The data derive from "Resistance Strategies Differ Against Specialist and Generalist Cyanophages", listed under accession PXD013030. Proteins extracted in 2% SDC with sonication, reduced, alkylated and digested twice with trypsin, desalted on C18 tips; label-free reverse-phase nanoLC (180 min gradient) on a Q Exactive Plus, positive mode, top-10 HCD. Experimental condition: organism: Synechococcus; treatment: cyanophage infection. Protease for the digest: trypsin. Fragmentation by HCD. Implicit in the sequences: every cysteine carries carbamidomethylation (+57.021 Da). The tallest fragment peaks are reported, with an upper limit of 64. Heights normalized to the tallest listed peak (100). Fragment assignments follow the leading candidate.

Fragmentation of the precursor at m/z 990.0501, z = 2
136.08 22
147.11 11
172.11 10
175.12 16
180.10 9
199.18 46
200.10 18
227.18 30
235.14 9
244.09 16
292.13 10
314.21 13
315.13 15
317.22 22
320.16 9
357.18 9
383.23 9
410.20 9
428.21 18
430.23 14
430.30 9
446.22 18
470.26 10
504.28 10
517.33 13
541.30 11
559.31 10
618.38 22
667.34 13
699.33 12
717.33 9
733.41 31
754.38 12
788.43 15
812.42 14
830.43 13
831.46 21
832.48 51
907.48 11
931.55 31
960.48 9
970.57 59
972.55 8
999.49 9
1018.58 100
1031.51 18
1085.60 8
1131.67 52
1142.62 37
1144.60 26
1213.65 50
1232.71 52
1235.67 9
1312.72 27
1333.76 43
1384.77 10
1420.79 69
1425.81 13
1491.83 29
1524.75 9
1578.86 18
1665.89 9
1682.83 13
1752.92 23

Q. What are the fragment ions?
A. 147.11 is y1, 317.22 is y3, 430.30 is y4, 517.33 is y5, 618.38 is y6, 733.41 is y7, 832.48 is y8, 931.55 is y9, 1018.58 is y10, 1131.67 is y11, 1232.71 is y12, 1333.76 is y13, 1420.79 is y14, 1491.83 is y15, 1578.86 is y16, 1665.89 is y17, 1752.92 is y18, 227.18 is b2, 314.21 is b3, 559.31 is b6, 383.23 is b4-H2O, 470.26 is b5-H2O, 541.30 is b6-H2O, 830.43 is b9-H2O, 199.18 is a2

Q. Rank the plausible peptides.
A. LISSSASTTLSVVDTSIGIK - 0.99